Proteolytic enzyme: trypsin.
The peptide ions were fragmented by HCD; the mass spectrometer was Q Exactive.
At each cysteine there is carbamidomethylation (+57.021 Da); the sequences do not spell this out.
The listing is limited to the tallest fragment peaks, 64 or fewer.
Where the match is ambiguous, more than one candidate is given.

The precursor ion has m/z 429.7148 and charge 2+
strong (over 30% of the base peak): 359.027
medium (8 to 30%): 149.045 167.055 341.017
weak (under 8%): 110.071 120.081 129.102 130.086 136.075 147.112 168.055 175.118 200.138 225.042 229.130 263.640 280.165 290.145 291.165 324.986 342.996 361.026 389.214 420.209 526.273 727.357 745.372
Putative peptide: FGQHVDR, probability 0.75
Peak identities:
immonium H 110.071
immonium F 120.081
y1 175.118
y4++ 263.640
y2 290.145
y3 389.214
y4 526.273